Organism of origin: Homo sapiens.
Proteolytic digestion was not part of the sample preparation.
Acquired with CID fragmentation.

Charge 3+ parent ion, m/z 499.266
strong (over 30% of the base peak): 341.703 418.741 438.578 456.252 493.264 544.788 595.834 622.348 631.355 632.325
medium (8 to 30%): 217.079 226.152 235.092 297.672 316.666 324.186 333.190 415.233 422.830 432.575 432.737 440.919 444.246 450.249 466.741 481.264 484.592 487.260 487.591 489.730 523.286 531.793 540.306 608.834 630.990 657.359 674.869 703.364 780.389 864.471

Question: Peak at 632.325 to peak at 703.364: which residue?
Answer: A residue mass of 71.037, that of alanine (A), matches the observed gap of 71.039.

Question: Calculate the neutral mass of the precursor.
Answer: From (m/z − 1.00728) × 3 we get 1494.776 Da.

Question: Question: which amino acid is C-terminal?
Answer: Glutamate (E).

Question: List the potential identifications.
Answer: (pyro)-QAPKRTQAPTKASE - 0.99

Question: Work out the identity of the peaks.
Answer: 217.079 -> y2-H2O | 235.092 -> y2 | 316.666 -> y6 2+ | 324.186 -> b6-H2O 2+ | 333.190 -> b6 2+ | 432.737 -> b8 2+ | 438.578 -> y12 3+ | 466.741 -> y9 2+ | 481.264 -> b9 2+ | 493.264 -> precursor-H2O 3+ | 531.793 -> b10 2+ | 544.788 -> y10 2+ | 595.834 -> b11 2+ | 608.834 -> y11 2+ | 622.348 -> b12-H2O 2+ | 631.355 -> b12 2+ | 632.325 -> y6 | 657.359 -> y12 2+ | 674.869 -> b13 2+ | 703.364 -> y7 | 864.471 -> b8